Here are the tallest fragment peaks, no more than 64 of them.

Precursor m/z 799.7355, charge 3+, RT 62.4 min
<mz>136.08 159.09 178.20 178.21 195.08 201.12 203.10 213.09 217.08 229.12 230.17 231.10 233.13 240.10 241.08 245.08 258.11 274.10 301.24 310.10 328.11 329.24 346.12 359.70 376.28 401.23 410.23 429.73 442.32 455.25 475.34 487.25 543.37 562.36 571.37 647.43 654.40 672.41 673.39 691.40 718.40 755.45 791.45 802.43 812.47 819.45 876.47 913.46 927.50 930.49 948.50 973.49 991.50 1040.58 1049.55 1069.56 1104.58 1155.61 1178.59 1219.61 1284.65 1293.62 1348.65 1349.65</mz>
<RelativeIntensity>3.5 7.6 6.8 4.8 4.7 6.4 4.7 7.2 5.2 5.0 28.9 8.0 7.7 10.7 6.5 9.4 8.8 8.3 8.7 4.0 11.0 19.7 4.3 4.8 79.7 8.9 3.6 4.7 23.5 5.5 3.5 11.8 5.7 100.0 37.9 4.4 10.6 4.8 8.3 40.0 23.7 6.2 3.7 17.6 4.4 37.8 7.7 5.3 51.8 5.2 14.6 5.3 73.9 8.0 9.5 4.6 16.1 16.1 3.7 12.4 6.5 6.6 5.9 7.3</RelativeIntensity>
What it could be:
1) [TMT6plex]-VLEM[Oxidation]TGDIDETEQEWK[TMT6plex] (99%)
Precursor error: +1.0 ppm
Bond coverage: 15 of 15
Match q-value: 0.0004
Organism: Mus musculus
Measured neutral mass: 2396.185 Da
What each peak is: y1 (376.28), y2 (562.36), y3 (691.40), y4^2 (410.23), y5 (948.50), y6 (1049.55), y7 (1178.59), y8 (1293.62), b1 (329.24), b2 (442.32), b3 (571.37), b4 (718.40), b5 (819.45), b6 (876.47), b7 (991.50), b8 (1104.58), b9 (1219.61), b10 (1348.65), y3-H2O (673.39), y4-NH3 (802.43), y4-H2O^2 (401.23), y5-H2O (930.49), b4-CH4SO (654.40), b5-CH4SO (755.45), b6-CH4SO (812.47), b7-CH4SO (927.50), b7-H2O (973.49), b8-CH4SO (1040.58), b9-CH4SO (1155.61), b10-CH4SO (1284.65), a1 (301.24), a3 (543.37), a5 (791.45), int. DI-CO (201.12), int. ET-CO (203.10), int. ET-H2O (213.09), int. DE-CO (217.08), int. DI (229.12), int. ET (231.10), int. EQ-H2O (240.10), int. DE (245.08), int. EQ (258.11), int. TGD (274.10), int. DET-H2O (328.11), int. DET (346.12), imm. W (159.09), cleaved tag (230.17), b10+i (1349.65)

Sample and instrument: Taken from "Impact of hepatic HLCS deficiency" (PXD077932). Sample: Mus musculus. Peptides were produced with trypsin as the protease. Fragmentation was carried out by HCD, with Orbitrap Fusion Lumos as the instrument.